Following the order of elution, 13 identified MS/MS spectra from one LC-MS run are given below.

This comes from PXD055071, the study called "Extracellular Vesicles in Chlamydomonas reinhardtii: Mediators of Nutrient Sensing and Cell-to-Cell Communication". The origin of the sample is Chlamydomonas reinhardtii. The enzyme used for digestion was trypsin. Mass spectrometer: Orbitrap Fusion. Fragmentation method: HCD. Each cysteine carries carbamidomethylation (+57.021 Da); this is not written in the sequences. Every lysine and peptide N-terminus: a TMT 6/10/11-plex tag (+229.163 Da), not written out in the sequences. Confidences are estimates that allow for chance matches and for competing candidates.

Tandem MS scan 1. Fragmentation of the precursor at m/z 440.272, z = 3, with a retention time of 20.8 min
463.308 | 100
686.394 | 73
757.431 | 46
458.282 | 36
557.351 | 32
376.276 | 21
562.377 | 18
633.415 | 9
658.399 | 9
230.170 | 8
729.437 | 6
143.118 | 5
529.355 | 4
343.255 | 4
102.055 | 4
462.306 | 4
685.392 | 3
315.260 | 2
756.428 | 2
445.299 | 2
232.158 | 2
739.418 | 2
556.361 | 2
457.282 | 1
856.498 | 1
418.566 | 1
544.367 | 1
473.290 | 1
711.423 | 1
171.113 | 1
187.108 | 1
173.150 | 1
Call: IDVEAVSK [99%]
Chemical formula: C53[13C]8H105N11[15N]2O18
Matched intensity: 96%
Bond coverage: 7 of 7
Source protein: Flagellar associated protein (CHLRE_14g614850v5, A0A2K3CXH6)
Taxon: Chlamydomonas reinhardtii
Assigned peaks: y1 at 376.276, y2 at 463.308, y2(2+) at 232.158, y3 at 562.377, y4 at 633.415, b1 at 343.255, b2 at 458.282, b3 at 557.351, b4 at 686.394, b5 at 757.431, b6 at 856.498, y2-H2O at 445.299, y3-H2O at 544.367, b5-H2O at 739.418, a1 at 315.260, a3 at 529.355, a4 at 658.399, a5 at 729.437, int(AV-CO) at 143.118, int(AV) at 171.113, int(VS) at 187.108, imm E at 102.055, cleaved tag at 230.170

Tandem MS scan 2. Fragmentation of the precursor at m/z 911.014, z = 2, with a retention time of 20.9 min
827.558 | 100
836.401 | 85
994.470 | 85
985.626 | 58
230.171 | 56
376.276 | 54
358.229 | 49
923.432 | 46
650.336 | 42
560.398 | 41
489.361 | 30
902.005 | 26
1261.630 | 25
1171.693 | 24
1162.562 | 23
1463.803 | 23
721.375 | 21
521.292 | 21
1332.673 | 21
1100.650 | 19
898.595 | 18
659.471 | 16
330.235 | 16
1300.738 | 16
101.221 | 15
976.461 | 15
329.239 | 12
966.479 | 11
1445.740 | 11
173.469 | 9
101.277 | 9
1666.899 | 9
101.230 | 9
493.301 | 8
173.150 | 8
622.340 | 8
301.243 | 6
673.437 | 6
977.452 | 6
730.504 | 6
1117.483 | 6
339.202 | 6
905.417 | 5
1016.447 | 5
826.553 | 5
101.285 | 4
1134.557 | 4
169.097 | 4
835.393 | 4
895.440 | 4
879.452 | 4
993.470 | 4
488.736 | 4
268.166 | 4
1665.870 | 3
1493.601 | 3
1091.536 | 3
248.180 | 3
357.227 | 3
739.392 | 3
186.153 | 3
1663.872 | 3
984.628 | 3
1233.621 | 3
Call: QYEADSAPAVALK [99%]
Chemical formula: C76[13C]8H135N17[15N]2O25
Matched intensity: 87%
Bond coverage: 12 of 12
Source protein: Photosystem I reaction center subunit III, chloroplastic (PSAF, P12356)
Taxon: Chlamydomonas reinhardtii
Assigned peaks: y1 at 376.276, y2 at 489.361, y3 at 560.398, y4 at 659.471, y5 at 730.504, y6 at 827.558, y7 at 898.595, y8 at 985.626, y9 at 1100.650, y10 at 1171.693, y11 at 1300.738, y12 at 1463.803, b1 at 358.229, b2 at 521.292, b3 at 650.336, b4 at 721.375, b5 at 836.401, b6 at 923.432, b7 at 994.470, b9 at 1162.562, b10 at 1261.630, b11 at 1332.673, b12 at 1445.740, b6-H2O at 905.417, b7-H2O at 976.461, b7-NH3 at 977.452, a1 at 330.235, a2 at 493.301, a3 at 622.340, a6 at 895.440, a7 at 966.479, prec-H2O(2+) at 902.005, int(AP) at 169.097, int(PAV) at 268.166, int(APAV) at 339.202, cleaved tag at 230.171

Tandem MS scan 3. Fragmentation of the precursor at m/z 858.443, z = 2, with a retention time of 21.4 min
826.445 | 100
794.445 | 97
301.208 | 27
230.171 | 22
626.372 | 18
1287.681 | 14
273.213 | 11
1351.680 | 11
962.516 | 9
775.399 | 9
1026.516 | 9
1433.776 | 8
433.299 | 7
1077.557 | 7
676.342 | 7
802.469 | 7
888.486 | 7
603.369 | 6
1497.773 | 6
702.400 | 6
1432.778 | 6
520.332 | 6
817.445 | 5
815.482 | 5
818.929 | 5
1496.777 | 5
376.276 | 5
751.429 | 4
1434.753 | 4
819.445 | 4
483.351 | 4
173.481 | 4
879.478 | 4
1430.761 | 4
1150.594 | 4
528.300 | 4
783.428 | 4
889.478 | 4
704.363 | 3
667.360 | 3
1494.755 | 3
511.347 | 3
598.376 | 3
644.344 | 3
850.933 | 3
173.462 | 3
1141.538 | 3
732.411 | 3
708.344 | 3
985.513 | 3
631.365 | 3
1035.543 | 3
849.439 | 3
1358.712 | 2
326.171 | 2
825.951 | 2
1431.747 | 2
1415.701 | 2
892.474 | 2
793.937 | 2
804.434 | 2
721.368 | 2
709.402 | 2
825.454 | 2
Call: APIDM[+15.9949]FEM[+15.9949]SGK [99%]
Chemical formula: C69[13C]8H124N14[15N]2O23S2
Matched intensity: 48%
Bond coverage: 7 of 10
Source protein: Ion transport domain-containing protein (CHLRE_09g390578v5, A0A2K3DE40)
Taxon: Chlamydomonas reinhardtii
Assigned peaks: y1 at 376.276, y2 at 433.299, y3 at 520.332, y4 at 667.360, y10(2+) at 708.344, b1 at 301.208, b3 at 511.347, b4 at 626.372, y4-CH4SO at 603.369, y5-CH4SO at 732.411, y6-CH4SO at 879.478, y7-CH4SO at 1026.516, y8-CH4SO at 1141.538, y10-CH4SO at 1351.680, y10-CH4SO(2+) at 676.342, a1 at 273.213, a3 at 483.351, a4 at 598.376, prec-CH4SO(2+) at 826.445, prec-H2O(2+) at 849.439, cleaved tag at 230.171

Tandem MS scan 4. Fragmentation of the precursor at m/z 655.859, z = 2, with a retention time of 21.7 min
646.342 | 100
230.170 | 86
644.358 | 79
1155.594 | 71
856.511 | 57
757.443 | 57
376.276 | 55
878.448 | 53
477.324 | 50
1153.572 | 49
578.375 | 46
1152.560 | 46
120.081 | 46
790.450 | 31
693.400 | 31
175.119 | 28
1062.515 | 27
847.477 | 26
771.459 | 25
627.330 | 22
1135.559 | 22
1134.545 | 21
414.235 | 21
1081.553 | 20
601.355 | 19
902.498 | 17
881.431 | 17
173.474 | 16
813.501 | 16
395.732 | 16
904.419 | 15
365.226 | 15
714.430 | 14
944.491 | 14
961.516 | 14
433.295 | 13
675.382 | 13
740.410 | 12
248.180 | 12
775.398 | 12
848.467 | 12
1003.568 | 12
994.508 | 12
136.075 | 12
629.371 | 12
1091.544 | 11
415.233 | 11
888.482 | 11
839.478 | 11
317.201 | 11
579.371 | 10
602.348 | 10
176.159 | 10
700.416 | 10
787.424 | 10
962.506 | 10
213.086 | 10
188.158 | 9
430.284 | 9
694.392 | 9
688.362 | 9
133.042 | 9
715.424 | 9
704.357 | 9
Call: SLAQAAMFSR [90%]
Chemical formula: C54[13C]4H96N15[15N]O16S
Matched intensity: 17%
Bond coverage: 7 of 9
Source protein: CREG-like beta-barrel domain-containing protein (CHLRE_10g440700v5, A0A2K3DAH2)
Taxon: Chlamydomonas reinhardtii
Assigned peaks: y1 at 175.119, y8 at 881.431, y9 at 994.508, b1 at 317.201, b2 at 430.284, b4 at 629.371, b5 at 700.416, b6 at 771.459, b7 at 902.498, imm F at 120.081, cleaved tag at 230.170

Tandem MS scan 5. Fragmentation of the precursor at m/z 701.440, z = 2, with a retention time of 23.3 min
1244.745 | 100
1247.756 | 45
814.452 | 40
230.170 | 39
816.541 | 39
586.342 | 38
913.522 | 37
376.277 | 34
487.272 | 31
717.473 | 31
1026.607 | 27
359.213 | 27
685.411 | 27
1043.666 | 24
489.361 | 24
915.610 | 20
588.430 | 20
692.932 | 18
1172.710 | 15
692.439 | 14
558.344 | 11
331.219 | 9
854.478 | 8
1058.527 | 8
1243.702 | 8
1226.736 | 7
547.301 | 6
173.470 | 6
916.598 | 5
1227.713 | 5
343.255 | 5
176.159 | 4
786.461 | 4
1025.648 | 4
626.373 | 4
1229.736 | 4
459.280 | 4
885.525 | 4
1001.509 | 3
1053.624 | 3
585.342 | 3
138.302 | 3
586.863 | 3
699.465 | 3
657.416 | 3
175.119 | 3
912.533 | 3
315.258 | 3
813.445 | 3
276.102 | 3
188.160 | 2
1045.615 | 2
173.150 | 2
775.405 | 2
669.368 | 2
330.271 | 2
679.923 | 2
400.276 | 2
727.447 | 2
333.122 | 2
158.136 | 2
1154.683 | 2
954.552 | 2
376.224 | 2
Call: EQVVEVLK [99%]
Chemical formula: C58[13C]8H114N12[15N]2O18
Matched intensity: 65%
Bond coverage: 7 of 7
Source protein: Uncharacterized protein (CHLRE_06g272850v5, A8HVP7)
Taxon: Chlamydomonas reinhardtii
Assigned peaks: y1 at 376.277, y2 at 489.361, y3 at 588.430, y4 at 717.473, y5 at 816.541, y6 at 915.610, y7 at 1043.666, b1 at 359.213, b2 at 487.272, b3 at 586.342, b4 at 685.411, b5 at 814.452, b6 at 913.522, b7 at 1026.607, y4-H2O at 699.465, a1 at 331.219, a2 at 459.280, a3 at 558.344, a4 at 657.416, a5 at 786.461, a6 at 885.525, prec-H2O(2+) at 692.439, prec-NH3(2+) at 692.932, cleaved tag at 230.170

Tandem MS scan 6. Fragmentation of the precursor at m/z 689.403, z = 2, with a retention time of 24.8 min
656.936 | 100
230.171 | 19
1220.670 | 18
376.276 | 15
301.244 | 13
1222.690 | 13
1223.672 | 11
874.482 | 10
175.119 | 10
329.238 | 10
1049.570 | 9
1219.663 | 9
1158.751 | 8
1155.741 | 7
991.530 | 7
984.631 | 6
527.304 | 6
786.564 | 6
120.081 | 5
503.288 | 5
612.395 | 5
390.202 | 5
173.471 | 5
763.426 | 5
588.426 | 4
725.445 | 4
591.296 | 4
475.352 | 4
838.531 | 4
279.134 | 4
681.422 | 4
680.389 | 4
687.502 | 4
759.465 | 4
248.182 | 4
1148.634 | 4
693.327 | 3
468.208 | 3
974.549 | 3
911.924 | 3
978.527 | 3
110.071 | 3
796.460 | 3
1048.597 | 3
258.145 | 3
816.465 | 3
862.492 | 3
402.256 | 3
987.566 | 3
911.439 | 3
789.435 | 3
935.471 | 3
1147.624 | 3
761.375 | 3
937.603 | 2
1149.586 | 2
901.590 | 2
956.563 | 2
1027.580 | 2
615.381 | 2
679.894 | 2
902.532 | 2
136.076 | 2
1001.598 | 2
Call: VAAYEVEVLR [99%]
Chemical formula: C60[13C]4H105N14[15N]O18
Matched intensity: 20%
Bond coverage: 6 of 9
Source protein: NADPH--hemoprotein reductase (CHLRE_01g039350v5, A0A2K3E7B7)
Taxon: Chlamydomonas reinhardtii
Assigned peaks: y1 at 175.119, y5 at 615.381, y8 at 978.527, y9 at 1049.570, b1 at 329.238, b5 at 763.426, b6 at 862.492, b7 at 991.530, a1 at 301.244, prec-H2O(2+) at 680.389, imm Y at 136.076, cleaved tag at 230.171

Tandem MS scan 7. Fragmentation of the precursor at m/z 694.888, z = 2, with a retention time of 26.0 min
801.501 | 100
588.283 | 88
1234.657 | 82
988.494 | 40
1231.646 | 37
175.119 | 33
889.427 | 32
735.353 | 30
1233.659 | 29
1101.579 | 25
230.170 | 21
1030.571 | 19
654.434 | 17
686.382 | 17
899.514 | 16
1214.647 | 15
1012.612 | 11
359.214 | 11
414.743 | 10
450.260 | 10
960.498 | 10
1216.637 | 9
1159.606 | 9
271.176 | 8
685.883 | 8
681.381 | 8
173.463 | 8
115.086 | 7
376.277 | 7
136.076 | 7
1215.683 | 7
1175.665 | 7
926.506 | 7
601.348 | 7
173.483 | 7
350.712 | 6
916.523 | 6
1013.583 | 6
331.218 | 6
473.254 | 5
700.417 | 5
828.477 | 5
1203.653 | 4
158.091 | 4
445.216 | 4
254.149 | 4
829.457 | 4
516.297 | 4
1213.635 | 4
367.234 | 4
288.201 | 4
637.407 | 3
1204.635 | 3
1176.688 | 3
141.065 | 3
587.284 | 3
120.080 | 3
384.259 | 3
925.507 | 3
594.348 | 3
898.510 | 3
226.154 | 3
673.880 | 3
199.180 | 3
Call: ENDFPGVILR [99%]
Chemical formula: C60[13C]4H102N15[15N]O18
Matched intensity: 58%
Bond coverage: 8 of 9
Source protein: Oxygen-evolving enhancer protein 2, chloroplastic (PSBP, P11471)
Taxon: Chlamydomonas reinhardtii
Assigned peaks: y1 at 175.119, y2 at 288.201, y6 at 654.434, y7 at 801.501, y8 at 916.523, y9 at 1030.571, b1 at 359.214, b2 at 473.254, b3 at 588.283, b4 at 735.353, b6 at 889.427, b7 at 988.494, b8 at 1101.579, y1-NH3 at 158.091, y2-NH3 at 271.176, y3-NH3 at 384.259, y6-NH3 at 637.407, y8-H2O at 898.510, a1 at 331.218, a7 at 960.498, prec-H2O(2+) at 685.883, prec-NH3(2+) at 686.382, int(PGV) at 254.149, int(PGVI) at 367.234, imm F at 120.080, cleaved tag at 230.170

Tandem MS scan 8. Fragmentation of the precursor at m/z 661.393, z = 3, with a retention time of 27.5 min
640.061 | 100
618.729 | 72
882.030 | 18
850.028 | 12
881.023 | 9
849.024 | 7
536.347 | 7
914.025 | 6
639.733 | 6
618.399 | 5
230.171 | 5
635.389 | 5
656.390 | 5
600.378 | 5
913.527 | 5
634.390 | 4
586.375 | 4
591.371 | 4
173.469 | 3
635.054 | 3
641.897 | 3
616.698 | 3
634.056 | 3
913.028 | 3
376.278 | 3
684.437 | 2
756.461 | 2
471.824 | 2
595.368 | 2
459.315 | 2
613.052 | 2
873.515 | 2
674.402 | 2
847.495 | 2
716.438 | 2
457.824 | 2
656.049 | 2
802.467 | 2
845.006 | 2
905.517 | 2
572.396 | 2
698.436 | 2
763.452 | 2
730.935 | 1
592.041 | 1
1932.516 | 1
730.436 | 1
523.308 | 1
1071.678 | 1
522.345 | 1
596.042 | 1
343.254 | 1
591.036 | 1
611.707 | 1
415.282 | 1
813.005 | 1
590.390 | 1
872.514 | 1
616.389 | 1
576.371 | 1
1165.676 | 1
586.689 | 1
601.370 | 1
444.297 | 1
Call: LEKLEQM[+15.9949]LM[+15.9949]K [90%]
Chemical formula: C79[13C]12H159N16[15N]3O24S2
Matched intensity: 39%
Bond coverage: 7 of 9
Source protein: Ion transport domain-containing protein (CHLRE_10g434600v5, A0A2K3DA34)
Taxon: Chlamydomonas reinhardtii
Assigned peaks: y1 at 376.278, y2 at 523.308, b1 at 343.254, b3(2+) at 415.282, b4(2+) at 471.824, b5 at 1071.678, b5(2+) at 536.347, b6(2+) at 600.378, b8(2+) at 730.436, y2-CH4SO at 459.315, y3-CH4SO at 572.396, y5-CH4SO at 847.495, b6-H2O(2+) at 591.371, a2 at 444.297, prec-CH4SO(3+) at 640.061, cleaved tag at 230.171, b8(2+)+i at 730.935

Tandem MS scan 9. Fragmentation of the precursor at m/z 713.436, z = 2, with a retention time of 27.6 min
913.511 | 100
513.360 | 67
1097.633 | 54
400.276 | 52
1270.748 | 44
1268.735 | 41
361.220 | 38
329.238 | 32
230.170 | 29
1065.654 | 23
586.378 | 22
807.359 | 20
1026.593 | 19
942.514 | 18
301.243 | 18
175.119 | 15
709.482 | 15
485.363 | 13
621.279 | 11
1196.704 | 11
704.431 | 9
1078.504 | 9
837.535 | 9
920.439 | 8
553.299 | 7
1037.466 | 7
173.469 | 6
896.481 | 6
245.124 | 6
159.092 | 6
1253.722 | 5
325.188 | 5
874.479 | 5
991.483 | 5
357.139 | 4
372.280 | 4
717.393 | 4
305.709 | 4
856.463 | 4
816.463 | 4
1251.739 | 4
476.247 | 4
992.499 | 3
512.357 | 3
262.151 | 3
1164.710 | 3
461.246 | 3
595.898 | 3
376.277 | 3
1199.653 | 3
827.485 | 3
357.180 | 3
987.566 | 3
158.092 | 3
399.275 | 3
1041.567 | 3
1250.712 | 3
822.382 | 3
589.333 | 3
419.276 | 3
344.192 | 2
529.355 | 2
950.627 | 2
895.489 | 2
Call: VAIPVQLDVSR [99%]
Chemical formula: C61[13C]4H113N16[15N]O18
Matched intensity: 67%
Bond coverage: 10 of 10
Assigned peaks: y1 at 175.119, y2 at 262.151, y3 at 361.220, y4 at 476.247, y5 at 589.333, y6 at 717.393, y7 at 816.463, y8 at 913.511, y9 at 1026.593, y10 at 1097.633, b1 at 329.238, b2 at 400.276, b3 at 513.360, b5 at 709.482, b6 at 837.535, b7 at 950.627, b8 at 1065.654, b9 at 1164.710, b10 at 1251.739, y1-NH3 at 158.092, y2-NH3 at 245.124, y3-NH3 at 344.192, y8-H2O at 895.489, y8-NH3 at 896.481, a1 at 301.243, a2 at 372.280, a3 at 485.363, prec-H2O(2+) at 704.431, int(PVQ) at 325.188, int(QLD) at 357.180, int(PVQLD) at 553.299, cleaved tag at 230.170

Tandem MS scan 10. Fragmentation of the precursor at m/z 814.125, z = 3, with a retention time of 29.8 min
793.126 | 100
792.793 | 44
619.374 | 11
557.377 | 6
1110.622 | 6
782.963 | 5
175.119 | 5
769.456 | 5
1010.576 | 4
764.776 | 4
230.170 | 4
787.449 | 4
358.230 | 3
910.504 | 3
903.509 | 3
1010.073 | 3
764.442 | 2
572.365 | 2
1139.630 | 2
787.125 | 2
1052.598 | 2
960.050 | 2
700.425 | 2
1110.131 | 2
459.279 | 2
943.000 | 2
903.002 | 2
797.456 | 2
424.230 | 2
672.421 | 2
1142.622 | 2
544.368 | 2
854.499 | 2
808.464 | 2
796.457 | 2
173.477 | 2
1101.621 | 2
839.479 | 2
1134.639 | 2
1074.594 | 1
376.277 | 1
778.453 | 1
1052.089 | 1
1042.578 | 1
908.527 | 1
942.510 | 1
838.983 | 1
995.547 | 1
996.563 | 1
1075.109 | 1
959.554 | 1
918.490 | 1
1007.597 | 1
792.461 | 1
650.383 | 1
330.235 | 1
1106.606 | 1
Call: QTIQM[+15.9949]AVADAAAVRPDAVIVR [99%]
Chemical formula: C102[13C]4H183N30[15N]O32S
Matched intensity: 72%
Bond coverage: 10 of 20
Source protein: Uncharacterized protein (CHLRE_02g103300v5, A0A2K3E2F5)
Taxon: Chlamydomonas reinhardtii
Assigned peaks: y1 at 175.119, y5 at 557.377, y7 at 769.456, y12(2+) at 619.374, y16(2+) at 797.456, b1 at 358.230, b2 at 459.279, b3 at 572.365, b4 at 700.425, b6 at 918.490, b16(2+) at 942.510, y8-NH3 at 908.527, y9-NH3 at 1007.597, b6-CH4SO at 854.499, b9-CH4SO at 1139.630, a1 at 330.235, a3 at 544.368, a4 at 672.421, prec-CH4SO(3+) at 792.793, cleaved tag at 230.170, prec-CH4SO(3+)+i at 793.126

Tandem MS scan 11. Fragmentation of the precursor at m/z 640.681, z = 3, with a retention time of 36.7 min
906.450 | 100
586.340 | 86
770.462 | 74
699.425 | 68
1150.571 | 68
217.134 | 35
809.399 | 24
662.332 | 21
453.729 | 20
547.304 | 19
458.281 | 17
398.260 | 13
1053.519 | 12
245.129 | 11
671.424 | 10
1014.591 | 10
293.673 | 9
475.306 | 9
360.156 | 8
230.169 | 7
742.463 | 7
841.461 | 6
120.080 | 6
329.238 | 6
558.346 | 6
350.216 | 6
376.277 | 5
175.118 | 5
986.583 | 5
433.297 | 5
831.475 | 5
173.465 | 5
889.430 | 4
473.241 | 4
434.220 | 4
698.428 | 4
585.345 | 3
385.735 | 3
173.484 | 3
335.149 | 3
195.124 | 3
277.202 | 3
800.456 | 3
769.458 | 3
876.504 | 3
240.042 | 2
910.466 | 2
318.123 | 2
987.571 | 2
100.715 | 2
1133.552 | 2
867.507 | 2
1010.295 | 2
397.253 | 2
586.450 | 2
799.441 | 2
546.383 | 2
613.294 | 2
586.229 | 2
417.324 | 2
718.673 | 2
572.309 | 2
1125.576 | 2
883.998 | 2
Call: VEQLAPFPFDLVCR [99%]
Chemical formula: C86[13C]4H139N20[15N]O23S
Matched intensity: 83%
Bond coverage: 13 of 13
Source protein: 2-oxoglutarate dehydrogenase, mitochondrial (CHLRE_12g537200v5, A0A2K3D581)
Taxon: Chlamydomonas reinhardtii
Assigned peaks: y1 at 175.118, y2 at 335.149, y3 at 434.220, y4 at 547.304, y5 at 662.332, y6 at 809.399, y7 at 906.450, y7(2+) at 453.729, y8 at 1053.519, y9 at 1150.571, b1 at 329.238, b2 at 458.281, b3 at 586.340, b4 at 699.425, b5 at 770.462, b6 at 867.507, b7 at 1014.591, y2-NH3 at 318.123, y7-NH3 at 889.430, y9-NH3 at 1133.552, a3 at 558.346, a5 at 742.463, a7 at 986.583, int(PF-CO) at 217.134, int(PF) at 245.129, int(PFD) at 360.156, int(PFDL) at 473.241, int(PFDLV) at 572.309, imm F at 120.080, cleaved tag at 230.169

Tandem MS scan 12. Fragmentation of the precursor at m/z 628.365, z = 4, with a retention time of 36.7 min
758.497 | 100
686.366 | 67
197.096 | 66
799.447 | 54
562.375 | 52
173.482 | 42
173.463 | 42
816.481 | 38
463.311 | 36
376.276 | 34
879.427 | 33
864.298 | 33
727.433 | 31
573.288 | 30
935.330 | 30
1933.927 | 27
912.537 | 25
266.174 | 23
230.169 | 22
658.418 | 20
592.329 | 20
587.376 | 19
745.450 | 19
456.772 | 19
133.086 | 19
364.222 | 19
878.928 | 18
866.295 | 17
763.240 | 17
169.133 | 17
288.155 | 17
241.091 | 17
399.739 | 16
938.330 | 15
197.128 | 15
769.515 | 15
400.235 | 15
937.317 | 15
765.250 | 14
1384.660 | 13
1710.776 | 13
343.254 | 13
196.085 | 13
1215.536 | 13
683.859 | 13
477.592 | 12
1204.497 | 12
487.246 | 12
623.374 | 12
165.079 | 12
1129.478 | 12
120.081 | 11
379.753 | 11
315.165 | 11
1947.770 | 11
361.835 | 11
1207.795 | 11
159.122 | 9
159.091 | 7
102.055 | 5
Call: DGGNLILVDGGVGGWLPVVSK [90%]
Chemical formula: C109[13C]8H190N26[15N]2O32
Matched intensity: 32%
Bond coverage: 8 of 20
Source protein: Uncharacterized protein (CHLRE_10g463370v5, A0A2K3DC16)
Taxon: Chlamydomonas reinhardtii
Assigned peaks: y1 at 376.276, y2 at 463.311, y3 at 562.375, y5 at 758.497, y5(2+) at 379.753, b4 at 573.288, b5 at 686.366, b6 at 799.447, b7 at 912.537, imm W at 159.091, cleaved tag at 230.169

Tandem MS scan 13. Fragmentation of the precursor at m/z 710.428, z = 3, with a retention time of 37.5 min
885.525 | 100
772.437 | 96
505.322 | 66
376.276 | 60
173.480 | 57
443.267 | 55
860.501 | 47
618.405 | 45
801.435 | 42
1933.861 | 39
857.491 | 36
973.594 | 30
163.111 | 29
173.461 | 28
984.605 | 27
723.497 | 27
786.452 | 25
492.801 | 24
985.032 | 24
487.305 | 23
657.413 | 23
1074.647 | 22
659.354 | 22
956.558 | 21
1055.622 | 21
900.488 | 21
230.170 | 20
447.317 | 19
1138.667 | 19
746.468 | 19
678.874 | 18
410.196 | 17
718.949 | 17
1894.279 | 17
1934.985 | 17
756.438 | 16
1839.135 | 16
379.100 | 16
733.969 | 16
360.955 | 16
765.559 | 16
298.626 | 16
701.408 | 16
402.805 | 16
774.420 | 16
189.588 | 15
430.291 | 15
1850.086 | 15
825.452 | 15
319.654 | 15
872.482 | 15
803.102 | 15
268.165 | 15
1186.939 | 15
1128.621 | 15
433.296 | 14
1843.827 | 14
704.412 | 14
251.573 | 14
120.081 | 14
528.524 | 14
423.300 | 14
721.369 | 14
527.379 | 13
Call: EVNSLLVATLNQLEK [99%]
Chemical formula: C89[13C]8H167N21[15N]2O29
Matched intensity: 41%
Bond coverage: 11 of 14
Source protein: Vta1/callose synthase N-terminal domain-containing protein (CHLRE_03g145227v5, A0A2K3DVA8)
Taxon: Chlamydomonas reinhardtii
Assigned peaks: y1 at 376.276, y2 at 505.322, y3 at 618.405, y4 at 746.468, y5 at 860.501, y6 at 973.594, y6(2+) at 487.305, y7 at 1074.647, b4 at 659.354, b5 at 772.437, b6 at 885.525, b7 at 984.605, b8 at 1055.622, y6-NH3 at 956.558, b9-H2O at 1138.667, a2 at 430.291, prec-H2O(3+) at 704.412, cleaved tag at 230.170